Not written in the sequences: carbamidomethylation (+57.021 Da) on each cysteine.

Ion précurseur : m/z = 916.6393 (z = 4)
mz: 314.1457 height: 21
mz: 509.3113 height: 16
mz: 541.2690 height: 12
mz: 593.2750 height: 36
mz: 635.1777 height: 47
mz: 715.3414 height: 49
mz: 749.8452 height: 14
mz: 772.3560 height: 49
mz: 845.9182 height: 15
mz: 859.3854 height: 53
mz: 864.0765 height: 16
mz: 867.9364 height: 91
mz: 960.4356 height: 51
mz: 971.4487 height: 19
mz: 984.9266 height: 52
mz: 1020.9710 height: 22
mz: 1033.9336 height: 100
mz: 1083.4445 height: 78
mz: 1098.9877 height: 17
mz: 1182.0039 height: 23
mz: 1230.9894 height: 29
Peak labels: y6 at 715.3414, y7 +G at 772.3560, y8 +S at 859.3854, y9 +T at 960.4356, y11(2+) +PQ at 593.2750, y14(2+) +PES at 749.8452, b18(2+) at 1083.4445, b17-H3PO4(2+) at 984.9266, b21-H2O(2+) at 1230.9894
Plausible peptides:
* ARRS(ph)S(ph)EEVDGQHPAQEEVPESPQTSGPEAENR [toss-up]
* ARRSS(ph)EEVDGQHPAQEEVPES(ph)PQTSGPEAENR [long shot]
* ARRS(ph)SEEVDGQHPAQEEVPES(ph)PQTSGPEAENR [long shot]
The site of the modification is ambiguous.
Observed mass: 3662.528 Da

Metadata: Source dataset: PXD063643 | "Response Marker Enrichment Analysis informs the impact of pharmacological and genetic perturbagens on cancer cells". The sample was taken from Homo sapiens. This study builds and validates an enrichment method, Response Marker Enrichment Analysis, for inferring the effects of drugs on cancer cells from proteomics data. In this phosphoproteomics set, three acute myeloid leukaemia cell lines (P31/FUJ, MV4-11, HL-60) were treated with cytarabine for 2, 6 or 24 hours or left as controls, in triplicate, to build compound activity marker signatures. Recorded for this sample: strain: MV4-11; material: acute myeloid leukaemia cell line cells; health: acute myeloid leukaemia; treatment: cytarabine; dose: 2 µM; time: 24 h; extract: phosphopeptide enrichment (TiO2). The protein sample was treated with trypsin for digestion. The peptides were measured on Q Exactive.